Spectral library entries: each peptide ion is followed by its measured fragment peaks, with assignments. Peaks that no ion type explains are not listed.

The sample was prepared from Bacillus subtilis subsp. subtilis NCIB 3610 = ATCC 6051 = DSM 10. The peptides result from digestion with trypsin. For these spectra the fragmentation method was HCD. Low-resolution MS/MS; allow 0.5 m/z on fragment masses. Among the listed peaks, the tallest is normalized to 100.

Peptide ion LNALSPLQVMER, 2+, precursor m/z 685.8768
1. 228.1(72) "b2"
2. 299.1(90) "b3"
3. 384.2(7) "a4"
4. 412.2(7) "b4"
5. 435.1(8) "y3"
6. 471.2(8) "a5 or y8-18(2+)"
7. 480.4(10) "y8(2+)"
8. 482.2(7) "b5-17"
9. 534.3(8) "y4"
10. 662.2(11) "y5"
11. 872.4(100) "y7"
12. 873.5(30) "y7 iso1"
13. 959.4(92) "y8"
14. 960.5(32) "y8 iso1"
15. 1072.4(26) "y9"
16. 1073.5(12) "y9 iso1"
17. 1143.6(29) "y10"
18. 1144.6(12) "y10 iso1"
19. 1168.6(9) "a11"
Reliability: secure

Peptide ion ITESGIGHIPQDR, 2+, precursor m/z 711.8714
1. 326.2(12) "b3-18"
2. 497.2(16) "y4-18 or y9(2+)"
3. 515.1(100) "y4"
4. 628.3(22) "y5"
5. 765.3(11) "y6"
6. 795.2(13) "b8"
7. 822.2(31) "y7"
Reliability: secure

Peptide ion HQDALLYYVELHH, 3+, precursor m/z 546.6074
1. 249.1(11) "b2-17"
2. 266.2(17) "b2"
3. 293.2(27) "y2"
4. 317.9(10) "y5(2+)"
5. 339.8(7) "b6(2+)"
6. 399.3(12) "y6(2+)"
7. 406.2(22) "y3"
8. 452.2(41) "b4"
9. 453.1(7) "b4 iso1"
10. 480.7(14) "y7(2+)"
11. 502.8(6) "b8(2+)"
12. 517.1(13) "y4-18"
13. 518.1(6) "y4-18 iso1"
14. 535.2(45) "y4"
15. 536.2(10) "y4 iso1"
16. 537.4(27) "y8(2+)"
17. 565.2(95) "b5"
18. 566.2(24) "b5 iso1"
19. 634.2(65) "y5"
20. 635.2(15) "y5 iso1"
21. 660.2(7) "b6-18"
22. 678.3(100) "b6"
23. 679.3(26) "b6 iso1"
24. 797.3(49) "y6"
25. 798.3(15) "y6 iso1"
26. 841.3(49) "b7"
27. 842.3(20) "b7 iso1"
28. 960.4(18) "y7"
29. 1004.5(10) "b8"
Reliability: secure

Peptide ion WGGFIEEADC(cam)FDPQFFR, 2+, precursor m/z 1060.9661
1. 244.2(9) "b2"
2. 301.2(23) "b3"
3. 322.2(8) "y2"
4. 420.2(18) "a4"
5. 448.2(10) "b4"
6. 469.1(11) "y3"
7. 533.2(10) "a5"
8. 561.2(7) "b5"
9. 597.2(5) "y4"
10. 677.3(5) "y5-17"
11. 694.3(100) "y5"
12. 695.4(14) "y5 iso1"
13. 809.3(7) "y6"
14. 956.3(4) "y7"
15. 1116.4(10) "y8"
16. 1117.3(4) "y8 iso1"
Reliability: secure